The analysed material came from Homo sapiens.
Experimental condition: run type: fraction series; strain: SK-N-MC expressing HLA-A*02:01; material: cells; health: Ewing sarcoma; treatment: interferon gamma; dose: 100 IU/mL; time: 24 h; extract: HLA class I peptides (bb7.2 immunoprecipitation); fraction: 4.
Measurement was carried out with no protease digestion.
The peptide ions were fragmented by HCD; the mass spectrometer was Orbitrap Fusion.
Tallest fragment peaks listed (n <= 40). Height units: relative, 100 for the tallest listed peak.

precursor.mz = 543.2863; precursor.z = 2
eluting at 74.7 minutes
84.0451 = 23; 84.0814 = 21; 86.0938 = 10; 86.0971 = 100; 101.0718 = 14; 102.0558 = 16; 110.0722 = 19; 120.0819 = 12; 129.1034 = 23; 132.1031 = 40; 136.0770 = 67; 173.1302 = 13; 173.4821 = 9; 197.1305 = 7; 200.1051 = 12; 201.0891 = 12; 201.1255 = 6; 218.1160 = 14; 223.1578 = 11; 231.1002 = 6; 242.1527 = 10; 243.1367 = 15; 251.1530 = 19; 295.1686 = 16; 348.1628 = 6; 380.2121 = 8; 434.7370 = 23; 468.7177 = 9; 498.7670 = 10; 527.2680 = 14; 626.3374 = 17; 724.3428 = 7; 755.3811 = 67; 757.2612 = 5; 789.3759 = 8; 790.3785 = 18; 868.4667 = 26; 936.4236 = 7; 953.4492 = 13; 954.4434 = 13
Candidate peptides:
1. HLFEVELQA	firm, 99%
Formula: C50H76N12O15
Calculated monoisotopic mass: 1084.5553 Da
Mass error: +2.5 ppm
Matched intensity: 59%
Backbone bonds with an ion: 6 of 8
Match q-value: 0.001
From protein: Serine/threonine-protein kinase 11-interacting protein (STK11IP, Q8N1F8)
Organism: Homo sapiens
Stretches of unproven order: H1-L2, F3-E4
Fragment assignments: 84.0451 is imm(E-H2O) | 86.0971 is imm(L/I) | 101.0718 is imm(Q) | 102.0558 is imm(E) | 110.0722 is imm(H) | 120.0819 is imm(F) | 200.1051 is y2-H2O | 201.0891 is y2-NH3 | 218.1160 is y2 | 223.1578 is a2 | 242.1527 is int LQ | 243.1367 is int EL | 251.1530 is b2 | 380.2121 is b3-H2O | 434.7370 is b7^2 | 498.7670 is b8^2 | 527.2680 is b4 | 626.3374 is b5 | 755.3811 is b6 | 868.4667 is b7